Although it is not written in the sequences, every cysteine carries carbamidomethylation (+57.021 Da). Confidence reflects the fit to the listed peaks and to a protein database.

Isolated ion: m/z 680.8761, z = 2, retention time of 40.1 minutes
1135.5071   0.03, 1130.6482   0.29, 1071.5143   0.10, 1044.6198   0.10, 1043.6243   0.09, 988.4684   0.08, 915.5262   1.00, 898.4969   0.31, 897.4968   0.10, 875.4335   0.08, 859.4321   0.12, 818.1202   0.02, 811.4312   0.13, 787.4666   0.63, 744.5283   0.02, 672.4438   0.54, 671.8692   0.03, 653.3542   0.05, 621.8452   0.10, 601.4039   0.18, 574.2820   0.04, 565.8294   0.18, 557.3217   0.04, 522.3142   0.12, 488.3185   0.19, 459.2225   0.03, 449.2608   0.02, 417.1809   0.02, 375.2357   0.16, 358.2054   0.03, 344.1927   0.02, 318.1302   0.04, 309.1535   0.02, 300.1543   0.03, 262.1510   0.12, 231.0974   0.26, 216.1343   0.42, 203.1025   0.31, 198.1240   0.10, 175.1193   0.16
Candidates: {"TESKQDALLLSR": "high, 99%"}
Bond coverage: 10 of 11
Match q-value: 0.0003
Precursor neutral mass: 1359.738 Da
Order not fixed by the main ion series: T1-E2
Peaks accounted for:
175.1193,y1
198.1240,int. SK-H2O
203.1025,a2
216.1343,int. SK
231.0974,b2
262.1510,y2
300.1543,int. DAL
318.1302,b3
344.1927,int. SKQ
358.2054,y3-NH3
375.2357,y3
449.2608,y8-H2O^2+
459.2225,int. SKQD
488.3185,y4
522.3142,y9^2+
557.3217,y10-NH3^2+
565.8294,y10^2+
574.2820,b5
601.4039,y5
621.8452,y11-NH3^2+
671.8692,parent-H2O^2+
672.4438,y6
787.4666,y7
898.4969,y8-NH3
915.5262,y8
1043.6243,y9
1044.6198,y9 13C
1130.6482,y10

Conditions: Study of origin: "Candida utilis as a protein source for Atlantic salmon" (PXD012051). The sample analysed here came from Salmo salar. The sample: material: blood plasma. The proteins were cleaved with trypsin. Data were collected on Q Exactive.